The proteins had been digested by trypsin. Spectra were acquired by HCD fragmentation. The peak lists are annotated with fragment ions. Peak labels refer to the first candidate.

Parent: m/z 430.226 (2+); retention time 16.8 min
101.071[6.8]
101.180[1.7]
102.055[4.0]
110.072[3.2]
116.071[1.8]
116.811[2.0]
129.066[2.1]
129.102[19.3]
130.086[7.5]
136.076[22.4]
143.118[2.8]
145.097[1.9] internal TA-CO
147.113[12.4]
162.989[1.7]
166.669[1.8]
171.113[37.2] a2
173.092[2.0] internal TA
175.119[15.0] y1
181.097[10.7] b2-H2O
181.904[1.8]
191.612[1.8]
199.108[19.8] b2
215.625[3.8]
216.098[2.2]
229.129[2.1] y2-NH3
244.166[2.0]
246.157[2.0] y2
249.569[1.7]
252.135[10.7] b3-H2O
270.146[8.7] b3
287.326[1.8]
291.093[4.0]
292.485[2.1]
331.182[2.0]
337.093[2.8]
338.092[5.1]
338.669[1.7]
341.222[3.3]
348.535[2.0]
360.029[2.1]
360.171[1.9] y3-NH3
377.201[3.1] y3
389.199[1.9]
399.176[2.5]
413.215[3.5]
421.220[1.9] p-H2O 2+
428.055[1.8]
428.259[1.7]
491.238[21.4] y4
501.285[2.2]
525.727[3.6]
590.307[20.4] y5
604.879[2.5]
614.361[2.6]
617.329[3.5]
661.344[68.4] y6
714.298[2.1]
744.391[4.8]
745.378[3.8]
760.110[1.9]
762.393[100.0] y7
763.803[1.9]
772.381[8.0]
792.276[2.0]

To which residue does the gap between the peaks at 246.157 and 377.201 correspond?
They sit 131.044 apart, and that matches methionine (M) (residue mass 131.040).

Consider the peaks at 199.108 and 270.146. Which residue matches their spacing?
They sit 71.038 apart, and that matches alanine (A) (residue mass 71.037).

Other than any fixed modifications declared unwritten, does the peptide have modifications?
No, none.

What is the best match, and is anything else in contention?
PTAVNMAR (99%)

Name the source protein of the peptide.
Methylthioribose-1-phosphate isomerase (MRI1, Q9BV20), residues 91 to 98.

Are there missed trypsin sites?
No.

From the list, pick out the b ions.
b2 and b3.